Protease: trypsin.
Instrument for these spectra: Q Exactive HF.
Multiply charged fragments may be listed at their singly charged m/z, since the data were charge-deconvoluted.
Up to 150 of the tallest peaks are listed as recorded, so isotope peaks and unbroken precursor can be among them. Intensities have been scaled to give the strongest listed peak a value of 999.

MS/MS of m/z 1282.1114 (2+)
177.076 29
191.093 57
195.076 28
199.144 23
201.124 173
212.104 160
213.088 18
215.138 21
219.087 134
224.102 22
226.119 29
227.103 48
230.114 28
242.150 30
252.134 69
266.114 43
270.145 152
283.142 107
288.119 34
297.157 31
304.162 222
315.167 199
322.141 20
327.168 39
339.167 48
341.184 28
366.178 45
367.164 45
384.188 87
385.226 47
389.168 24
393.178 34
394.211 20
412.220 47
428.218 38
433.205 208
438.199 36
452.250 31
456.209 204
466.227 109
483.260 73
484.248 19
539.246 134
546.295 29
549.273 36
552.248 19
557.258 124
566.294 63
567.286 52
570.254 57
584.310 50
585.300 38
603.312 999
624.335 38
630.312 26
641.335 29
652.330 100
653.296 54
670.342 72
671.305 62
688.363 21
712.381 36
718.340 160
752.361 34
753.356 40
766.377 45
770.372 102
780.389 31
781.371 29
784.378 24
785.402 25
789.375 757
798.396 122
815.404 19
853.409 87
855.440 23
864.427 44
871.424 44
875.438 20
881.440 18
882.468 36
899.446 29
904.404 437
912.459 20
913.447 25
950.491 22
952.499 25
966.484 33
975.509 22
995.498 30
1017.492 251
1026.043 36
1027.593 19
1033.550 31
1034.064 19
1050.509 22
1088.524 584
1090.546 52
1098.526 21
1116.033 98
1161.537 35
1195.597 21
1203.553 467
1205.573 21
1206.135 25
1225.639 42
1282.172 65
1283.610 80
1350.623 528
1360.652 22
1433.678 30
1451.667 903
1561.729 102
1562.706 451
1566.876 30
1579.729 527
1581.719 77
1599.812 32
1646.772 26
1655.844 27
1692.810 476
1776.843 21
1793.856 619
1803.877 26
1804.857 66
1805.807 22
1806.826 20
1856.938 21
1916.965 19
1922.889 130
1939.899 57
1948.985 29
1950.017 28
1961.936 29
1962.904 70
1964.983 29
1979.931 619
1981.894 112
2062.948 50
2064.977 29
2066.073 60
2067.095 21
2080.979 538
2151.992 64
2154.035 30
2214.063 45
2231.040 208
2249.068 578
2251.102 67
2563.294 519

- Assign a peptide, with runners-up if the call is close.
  {"TVNPATGETLQTFDALDADGIEER": 0.99}

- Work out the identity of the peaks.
  y2 = 304.162 | y3 = 433.205 | y4 = 546.295 | y5 = 603.312 | y6 = 718.340 | y7 = 789.375 | y8 = 904.404 | y9 = 1017.492 | y10 = 1088.524 | y11 = 1203.553 | y12 = 1350.623 | y13 = 1451.667 | y14 = 1579.729 | y15 = 1692.810 | y16 = 1793.856 | y17 = 1922.889 | y18 = 1979.931 | y19 = 2080.979 | y20 = 2151.992 | y21 = 2249.068 | b2 = 201.124 | b3 = 315.167 | b4 = 412.220 | b5 = 483.260 | b6 = 584.310 | b7 = 641.335 | b8 = 770.372 | b9 = 871.424 | y5-H2O = 585.300 | y14-H2O = 1561.729 | y14-NH3 = 1562.706 | y14-H2O^2 = 781.371 | y16-NH3 = 1776.843 | y18-H2O = 1961.936 | y18-NH3 = 1962.904 | y19-H2O = 2062.948 | y21-H2O = 2231.040 | y21-H2O^2 = 1116.033 | b3-H2O = 297.157 | b4-H2O = 394.211 | b5-NH3 = 466.227 | b6-H2O = 566.294 | b6-NH3 = 567.286 | b8-H2O = 752.361 | b9-H2O = 853.409 | b10-H2O = 966.484 | b12-H2O = 1195.597 | internal NP = 212.104 | internal TL = 215.138 | internal QT = 230.114 | internal LQ = 242.150 | internal PAT-H2O = 252.134 | internal PAT = 270.145 | internal NPA = 283.142 | internal TGE = 288.119 | internal PATG = 327.168 | internal NPAT = 384.188 | internal TGET = 389.168 | internal PATGE = 456.209 | internal PATGET = 557.258

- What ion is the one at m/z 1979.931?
  m/z 1979.931 is due to y18, that is, the last 18 residues (GETLQTFDALDADGIEER), charge 1+.

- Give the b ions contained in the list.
  b2, b3, b4, b5, b6, b7, b8 and b9.

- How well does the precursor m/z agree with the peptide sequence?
  Error -0.1 ppm vs. calculated m/z 1282.1116.

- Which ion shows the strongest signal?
  Peak m/z 603.312 -> y5: the last 5 residues (GIEER), charge 1+.